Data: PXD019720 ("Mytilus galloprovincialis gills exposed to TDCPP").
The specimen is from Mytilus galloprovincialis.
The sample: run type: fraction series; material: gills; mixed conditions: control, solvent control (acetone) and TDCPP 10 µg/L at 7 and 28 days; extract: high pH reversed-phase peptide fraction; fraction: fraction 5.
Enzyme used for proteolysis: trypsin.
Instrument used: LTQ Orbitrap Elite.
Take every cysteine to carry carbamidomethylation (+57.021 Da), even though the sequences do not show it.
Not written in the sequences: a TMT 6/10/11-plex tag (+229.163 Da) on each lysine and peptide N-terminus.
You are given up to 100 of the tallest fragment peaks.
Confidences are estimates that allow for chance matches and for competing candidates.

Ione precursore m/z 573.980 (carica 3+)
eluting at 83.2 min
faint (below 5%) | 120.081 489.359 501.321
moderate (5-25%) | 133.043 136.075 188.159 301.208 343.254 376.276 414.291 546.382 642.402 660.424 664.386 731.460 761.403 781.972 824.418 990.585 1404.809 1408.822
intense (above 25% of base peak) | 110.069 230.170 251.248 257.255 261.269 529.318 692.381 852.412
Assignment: LGEYCHANGIK
Estimated confidence: 99%
Modified residues: only the fixed ones | Matched intensity: 47% | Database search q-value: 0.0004 | Taxon: Mytilus galloprovincialis | Observed mass: 1718.918 Da | Stretches of unproven order: G2-E3
Marked peaks:
- 376.28: y1
- 489.36: y2
- 546.38: y3
- 660.42: y4
- 731.46: y5
- 343.25: b1
- 529.32: b3
- 692.38: b4
- 852.41: b5
- 501.32: a3
- 664.39: a4
- 824.42: a5
- 110.07: imm(H)
- 133.04: imm(C(cam))
- 136.08: imm(Y)
- 230.17: cleaved tag